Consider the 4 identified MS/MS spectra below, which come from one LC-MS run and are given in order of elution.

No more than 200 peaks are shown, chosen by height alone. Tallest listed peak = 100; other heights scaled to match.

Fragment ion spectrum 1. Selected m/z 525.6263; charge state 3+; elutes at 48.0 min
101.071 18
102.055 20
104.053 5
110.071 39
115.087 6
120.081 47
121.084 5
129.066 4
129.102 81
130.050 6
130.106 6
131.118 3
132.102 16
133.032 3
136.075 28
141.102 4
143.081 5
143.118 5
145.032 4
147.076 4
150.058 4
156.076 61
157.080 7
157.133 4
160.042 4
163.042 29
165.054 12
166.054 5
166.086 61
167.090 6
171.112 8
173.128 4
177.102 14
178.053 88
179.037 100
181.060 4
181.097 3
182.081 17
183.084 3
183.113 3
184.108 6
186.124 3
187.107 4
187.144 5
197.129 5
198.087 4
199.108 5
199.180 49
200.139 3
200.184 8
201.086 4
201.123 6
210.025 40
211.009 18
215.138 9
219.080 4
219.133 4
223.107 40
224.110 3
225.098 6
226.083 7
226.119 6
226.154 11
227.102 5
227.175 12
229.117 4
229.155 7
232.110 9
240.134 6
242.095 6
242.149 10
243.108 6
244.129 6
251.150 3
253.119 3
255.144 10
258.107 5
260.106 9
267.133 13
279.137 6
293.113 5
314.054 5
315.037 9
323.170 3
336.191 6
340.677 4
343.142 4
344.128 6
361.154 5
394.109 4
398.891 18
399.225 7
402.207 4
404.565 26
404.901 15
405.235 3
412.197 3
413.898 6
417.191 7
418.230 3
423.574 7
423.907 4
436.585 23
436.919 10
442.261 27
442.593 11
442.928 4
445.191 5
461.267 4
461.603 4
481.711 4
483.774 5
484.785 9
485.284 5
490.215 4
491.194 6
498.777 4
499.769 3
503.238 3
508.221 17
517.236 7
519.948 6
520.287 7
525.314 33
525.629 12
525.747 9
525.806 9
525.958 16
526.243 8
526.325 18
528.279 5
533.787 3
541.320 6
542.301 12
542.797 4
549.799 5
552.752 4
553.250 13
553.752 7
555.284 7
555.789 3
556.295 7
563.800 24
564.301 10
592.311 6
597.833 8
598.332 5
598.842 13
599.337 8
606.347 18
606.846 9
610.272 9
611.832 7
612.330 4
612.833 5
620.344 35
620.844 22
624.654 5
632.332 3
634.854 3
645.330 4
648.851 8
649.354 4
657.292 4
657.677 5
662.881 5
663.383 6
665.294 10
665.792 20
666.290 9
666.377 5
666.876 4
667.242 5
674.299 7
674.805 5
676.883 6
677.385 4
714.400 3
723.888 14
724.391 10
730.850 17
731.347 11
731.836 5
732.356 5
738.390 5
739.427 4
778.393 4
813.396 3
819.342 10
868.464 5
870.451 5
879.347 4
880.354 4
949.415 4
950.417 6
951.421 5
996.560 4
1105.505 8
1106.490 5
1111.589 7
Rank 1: KDSSARPAGKGAIIGF, almost certain, 99%
Formula: C69H115N21O21 | Backbone bonds with an ion: 9 of 15 | From protein: Alpha-tubulin N-acetyltransferase 1 (ATAT1, Q5SQI0) | Species: Homo sapiens
Peak assignments:
- F immonium, 120.081
- F immonium isotope, 121.084
- y1+, 166.086
- y1+ isotope, 167.090
- b4-NH3++, 201.086
- y2+, 223.107
- y2+ isotope, 224.110
- b2-H2O+, 226.119
- b2-NH3+, 227.102
- b2+, 244.129
- b6++, 323.170
- y3+, 336.191
- b10++, 499.769
- precursor-NH3+++, 519.948
- precursor+++, 525.629
- b11++, 528.279
- b12-NH3++, 555.284
- b12-NH3++ isotope, 555.789
- b12++, 563.800
- b12++ isotope, 564.301
- b13-NH3++, 611.832
- b13-NH3++ isotope, 612.330
- b13-NH3++ 2nd isotope, 612.833
- b13++, 620.344
- b13++ isotope, 620.844
- b6+, 645.330
- y14++, 666.377
- y14++ isotope, 666.876
- b14++, 676.883
- b14++ isotope, 677.385
- y15++, 723.888
- y15++ isotope, 724.391

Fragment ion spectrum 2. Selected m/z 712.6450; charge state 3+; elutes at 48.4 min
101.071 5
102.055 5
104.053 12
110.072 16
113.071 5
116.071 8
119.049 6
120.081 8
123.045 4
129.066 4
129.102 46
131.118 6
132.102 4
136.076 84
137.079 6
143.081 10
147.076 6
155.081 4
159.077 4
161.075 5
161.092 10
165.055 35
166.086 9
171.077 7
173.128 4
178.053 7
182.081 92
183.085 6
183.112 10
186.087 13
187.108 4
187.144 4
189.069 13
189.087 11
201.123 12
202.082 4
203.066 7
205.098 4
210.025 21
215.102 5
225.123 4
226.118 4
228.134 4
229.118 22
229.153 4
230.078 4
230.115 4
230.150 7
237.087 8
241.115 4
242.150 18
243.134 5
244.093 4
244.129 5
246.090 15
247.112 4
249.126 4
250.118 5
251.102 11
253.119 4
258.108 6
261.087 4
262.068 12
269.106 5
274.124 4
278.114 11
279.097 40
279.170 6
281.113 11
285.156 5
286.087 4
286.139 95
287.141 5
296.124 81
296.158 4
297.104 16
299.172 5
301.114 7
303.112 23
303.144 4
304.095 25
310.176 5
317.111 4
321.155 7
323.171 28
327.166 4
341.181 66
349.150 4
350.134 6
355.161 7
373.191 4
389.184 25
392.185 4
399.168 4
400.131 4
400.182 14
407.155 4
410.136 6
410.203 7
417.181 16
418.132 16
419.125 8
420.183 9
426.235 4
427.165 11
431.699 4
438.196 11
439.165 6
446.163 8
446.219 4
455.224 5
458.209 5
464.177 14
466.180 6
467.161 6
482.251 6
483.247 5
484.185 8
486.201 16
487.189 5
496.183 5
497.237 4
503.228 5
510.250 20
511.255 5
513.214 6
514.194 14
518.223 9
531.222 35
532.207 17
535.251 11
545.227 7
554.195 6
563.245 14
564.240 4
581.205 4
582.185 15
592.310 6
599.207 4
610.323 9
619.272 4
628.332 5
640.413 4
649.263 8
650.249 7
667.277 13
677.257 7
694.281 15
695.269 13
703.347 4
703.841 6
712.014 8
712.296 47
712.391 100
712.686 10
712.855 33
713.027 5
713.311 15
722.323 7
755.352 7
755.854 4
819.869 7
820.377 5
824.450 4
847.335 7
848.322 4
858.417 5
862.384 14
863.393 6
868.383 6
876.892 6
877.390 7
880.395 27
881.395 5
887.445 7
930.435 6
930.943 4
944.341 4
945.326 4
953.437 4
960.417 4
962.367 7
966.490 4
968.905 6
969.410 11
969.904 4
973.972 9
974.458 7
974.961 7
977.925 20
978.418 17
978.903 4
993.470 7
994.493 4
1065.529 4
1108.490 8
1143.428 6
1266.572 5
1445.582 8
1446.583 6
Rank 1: LQMHPDGTIDGTKDENSDY, almost certain, 99%
Formula: C88H134N24O36S | Backbone bonds with an ion: 14 of 18 | From protein: Fibroblast growth factor 12 (FGF12, P61328) | Species: Homo sapiens
Peak assignments:
- Q immonium, 101.071
- E immonium, 102.055
- M immonium, 104.053
- H immonium, 110.072
- Y immonium, 136.076
- Y immonium isotope, 137.079
- y1+, 182.081
- y1+ isotope, 183.085
- b2-NH3+, 225.123
- b2+, 242.150
- b4-NH3++, 247.112
- y2-H2O+, 279.097
- int. IDG, 286.139
- int. IDG isotope, 287.141
- y2+, 297.104
- int. NSD, 317.111
- b3+, 373.191
- y7-NH3++, 427.165
- b8-H2O++, 431.699
- a4+, 482.251
- y8++, 486.201
- b9++, 497.237
- b4+, 510.250
- b4+ isotope, 511.255
- b6+, 722.323
- b14++, 755.352
- b14++ isotope, 755.854
- b15++, 819.869
- b15++ isotope, 820.377
- b8-H2O+, 862.384
- b8-H2O+ isotope, 863.393
- b16-NH3++, 868.383
- b16++, 876.892
- b16++ isotope, 877.390
- b8+, 880.395
- b8+ isotope, 881.395
- b18-H2O++, 968.905
- b18-NH3++, 969.410
- b18-NH3++ isotope, 969.904
- b18++, 977.925
- b18++ isotope, 978.418
- b9+, 993.470
- b10+, 1108.490
- y10+, 1143.428
- b12+, 1266.572

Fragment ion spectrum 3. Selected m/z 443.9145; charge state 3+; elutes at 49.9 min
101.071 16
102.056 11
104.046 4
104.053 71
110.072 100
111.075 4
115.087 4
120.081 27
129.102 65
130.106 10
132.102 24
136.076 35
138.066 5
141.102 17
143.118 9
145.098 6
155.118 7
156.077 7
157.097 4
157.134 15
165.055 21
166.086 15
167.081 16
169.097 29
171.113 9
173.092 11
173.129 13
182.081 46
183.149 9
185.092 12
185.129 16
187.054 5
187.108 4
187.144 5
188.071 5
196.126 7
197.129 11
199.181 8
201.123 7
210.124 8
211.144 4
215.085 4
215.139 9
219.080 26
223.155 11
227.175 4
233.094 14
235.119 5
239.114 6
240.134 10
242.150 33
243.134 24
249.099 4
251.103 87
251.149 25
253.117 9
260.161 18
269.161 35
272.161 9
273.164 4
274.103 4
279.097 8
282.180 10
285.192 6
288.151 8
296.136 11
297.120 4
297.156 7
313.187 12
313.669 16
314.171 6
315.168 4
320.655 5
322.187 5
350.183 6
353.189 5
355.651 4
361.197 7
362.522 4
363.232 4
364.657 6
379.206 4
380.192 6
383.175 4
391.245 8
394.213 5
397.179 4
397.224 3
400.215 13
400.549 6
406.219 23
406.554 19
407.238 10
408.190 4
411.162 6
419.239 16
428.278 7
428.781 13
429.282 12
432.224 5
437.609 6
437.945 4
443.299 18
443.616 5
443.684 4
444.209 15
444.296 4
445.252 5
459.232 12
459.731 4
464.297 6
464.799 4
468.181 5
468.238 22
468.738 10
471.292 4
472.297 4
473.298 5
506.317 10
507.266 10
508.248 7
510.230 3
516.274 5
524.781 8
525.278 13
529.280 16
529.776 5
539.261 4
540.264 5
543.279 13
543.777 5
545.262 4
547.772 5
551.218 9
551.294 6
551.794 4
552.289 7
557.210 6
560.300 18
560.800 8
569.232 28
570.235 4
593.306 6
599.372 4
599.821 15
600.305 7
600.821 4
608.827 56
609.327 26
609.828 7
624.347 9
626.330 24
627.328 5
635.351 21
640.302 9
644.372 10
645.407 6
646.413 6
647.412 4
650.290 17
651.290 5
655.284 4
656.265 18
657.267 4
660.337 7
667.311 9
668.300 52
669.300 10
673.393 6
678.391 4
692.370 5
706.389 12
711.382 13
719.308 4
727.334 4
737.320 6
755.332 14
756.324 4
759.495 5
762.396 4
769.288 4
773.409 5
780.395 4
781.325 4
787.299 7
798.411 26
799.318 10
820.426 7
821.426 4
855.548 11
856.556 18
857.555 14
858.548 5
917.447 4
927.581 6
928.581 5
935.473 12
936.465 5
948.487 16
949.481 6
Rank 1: IPALHSSVQQHL, almost certain, 99%
Formula: C59H96N18O17 | Backbone bonds with an ion: 11 of 11 | From protein: DBIRD complex subunit ZNF326 (ZNF326, Q5BKZ1) | Species: Homo sapiens
Peak assignments:
- Q immonium, 101.071
- H immonium, 110.072
- H immonium isotope, 111.075
- y1+, 132.102
- a2+, 183.149
- b2+, 211.144
- y2-H2O+, 251.149
- y2+, 269.161
- b3+, 282.180
- int. SVQ-H2O, 297.156
- int. SVQ, 315.168
- int. ALH, 322.187
- y3-NH3+, 380.192
- y3+, 397.224
- y11+++, 406.219
- y11+++ isotope, 406.554
- int. PALH, 419.239
- y8-H2O++, 459.232
- y8-H2O++ isotope, 459.731
- y8++, 468.238
- y8++ isotope, 468.738
- y4-H2O+, 507.266
- y4-NH3+, 508.248
- y9++, 524.781
- y4+, 525.278
- y10-H2O++, 551.294
- y10-H2O++ isotope, 551.794
- y10++, 560.300
- y10++ isotope, 560.800
- int. PALHSS, 593.306
- b11++, 599.821
- y11++, 608.827
- y11++ isotope, 609.327
- y11++ 2nd isotope, 609.828
- y5+, 624.347
- a7+, 678.391
- b7+, 706.389
- y6+, 711.382
- y7-H2O+, 780.395
- y7+, 798.411
- y8+, 935.473

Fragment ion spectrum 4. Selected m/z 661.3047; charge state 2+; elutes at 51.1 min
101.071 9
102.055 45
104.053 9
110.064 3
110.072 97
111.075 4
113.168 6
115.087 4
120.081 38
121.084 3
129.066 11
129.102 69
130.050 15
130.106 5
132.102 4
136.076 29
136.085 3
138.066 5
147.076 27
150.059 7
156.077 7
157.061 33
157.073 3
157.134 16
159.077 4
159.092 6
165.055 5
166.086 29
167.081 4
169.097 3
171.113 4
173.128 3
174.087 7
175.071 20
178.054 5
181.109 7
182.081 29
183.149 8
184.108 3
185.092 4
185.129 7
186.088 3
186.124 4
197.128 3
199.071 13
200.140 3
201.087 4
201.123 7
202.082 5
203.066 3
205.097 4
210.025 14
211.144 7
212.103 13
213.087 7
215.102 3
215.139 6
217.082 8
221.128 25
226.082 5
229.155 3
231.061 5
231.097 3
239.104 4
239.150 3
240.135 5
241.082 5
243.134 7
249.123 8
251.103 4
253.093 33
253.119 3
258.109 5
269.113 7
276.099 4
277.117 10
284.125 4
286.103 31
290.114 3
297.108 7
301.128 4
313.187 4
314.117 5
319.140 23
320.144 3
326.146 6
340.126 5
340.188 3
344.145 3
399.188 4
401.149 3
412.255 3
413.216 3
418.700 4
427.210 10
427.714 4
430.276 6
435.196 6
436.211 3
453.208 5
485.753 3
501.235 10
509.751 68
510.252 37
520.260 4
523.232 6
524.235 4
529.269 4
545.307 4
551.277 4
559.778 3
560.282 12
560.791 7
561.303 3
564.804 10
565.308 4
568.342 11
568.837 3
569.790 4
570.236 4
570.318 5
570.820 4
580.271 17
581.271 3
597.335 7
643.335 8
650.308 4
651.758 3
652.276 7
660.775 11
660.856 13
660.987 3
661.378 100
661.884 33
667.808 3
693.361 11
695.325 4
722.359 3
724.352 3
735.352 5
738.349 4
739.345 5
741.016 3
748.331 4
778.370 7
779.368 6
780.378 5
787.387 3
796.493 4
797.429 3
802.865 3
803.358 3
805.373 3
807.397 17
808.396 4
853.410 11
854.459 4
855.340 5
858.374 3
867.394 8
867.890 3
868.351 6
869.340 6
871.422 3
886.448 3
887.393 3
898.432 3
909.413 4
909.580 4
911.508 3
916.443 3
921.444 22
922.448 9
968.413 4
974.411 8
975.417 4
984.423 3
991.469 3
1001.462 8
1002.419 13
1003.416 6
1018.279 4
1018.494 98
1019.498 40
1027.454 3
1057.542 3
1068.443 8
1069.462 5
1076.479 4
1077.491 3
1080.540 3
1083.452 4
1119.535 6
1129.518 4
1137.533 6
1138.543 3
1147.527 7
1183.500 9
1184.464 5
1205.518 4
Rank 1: SSEPNNLREEF, almost certain, 99%
Formula: C55H84N16O22 | Backbone bonds with an ion: 8 of 10 | From protein: Band 4.1-like protein 4B (EPB41L4B, Q9H329) | Species: Homo sapiens
Peak assignments:
- E immonium, 102.055
- F immonium, 120.081
- F immonium isotope, 121.084
- a2+, 147.076
- b2-H2O+, 157.061
- y1+, 166.086
- b2+, 175.071
- y2-H2O+, 277.117
- b3-H2O+, 286.103
- int. PNN, 326.146
- y8-NH3++, 501.235
- y8++, 509.751
- y8++ isotope, 510.252
- y4+, 580.271
- y4+ isotope, 581.271
- y5+, 693.361
- y6+, 807.397
- y6+ isotope, 808.396
- b8+, 898.432
- y7+, 921.444
- y7+ isotope, 922.448
- y8-NH3+, 1001.462
- y8+, 1018.494
- y8+ isotope, 1019.498
- y9-H2O+, 1129.518
- y9+, 1147.527
Probable co-eluting peptide: HDSISEEGFHY [z=2] - y1+ 182.081, b2+ 253.093, y2+ 319.140, b3+ 340.126, b4+ 453.208, y4+ 523.232, y5+ 652.276, y7+ 868.351, b9+ 1002.419

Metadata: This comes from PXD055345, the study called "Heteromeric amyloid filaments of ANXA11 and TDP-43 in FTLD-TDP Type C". The material is from Homo sapiens. Protein digestion was performed with chymotrypsin. Instrument: Q Exactive Plus (fragmentation by HCD).